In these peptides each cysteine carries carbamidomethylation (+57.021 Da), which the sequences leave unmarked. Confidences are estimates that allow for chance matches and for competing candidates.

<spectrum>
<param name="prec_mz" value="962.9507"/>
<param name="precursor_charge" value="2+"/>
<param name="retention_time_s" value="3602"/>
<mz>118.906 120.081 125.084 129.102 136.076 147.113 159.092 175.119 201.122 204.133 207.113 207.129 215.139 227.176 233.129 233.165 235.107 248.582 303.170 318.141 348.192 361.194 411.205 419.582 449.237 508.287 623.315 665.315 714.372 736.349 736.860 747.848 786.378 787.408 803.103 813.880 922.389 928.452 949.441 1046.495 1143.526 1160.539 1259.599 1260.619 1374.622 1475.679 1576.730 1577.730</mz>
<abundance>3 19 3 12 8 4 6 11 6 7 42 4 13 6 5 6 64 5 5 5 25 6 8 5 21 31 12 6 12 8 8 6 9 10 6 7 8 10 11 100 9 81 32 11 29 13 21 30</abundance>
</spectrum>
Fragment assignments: 120.081 Imm-F, 136.076 Imm-Y, 175.119 y1, 207.113 a2, 215.139 int. IT, 235.107 b2, 348.192 b3, 449.237 b4, 508.287 y4, 623.315 y5, 665.315 b6, 786.378 y6, 949.441 y7, 1046.495 y8, 1160.539 y9, 1259.599 y10, 1374.622 y11, 1475.679 y12, 1576.730 y13, 1577.730 y13+i
Sequence: SFITTDVNPYYDSFVR with an M+1 precursor
Confidence in the match: fairly high, 90%
Alternative assignments: nothing close
PTMs: none
Theoretical neutral mass: 1922.9050 Da
Matched intensity: 75%
Bond coverage: 12 of 15
Protein's organism: Homo sapiens
Observed mass: 1923.887 Da (M+1 peak)

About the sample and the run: The material is from Homo sapiens. Proteins were proteolysed with trypsin. Fragment ions were generated by HCD.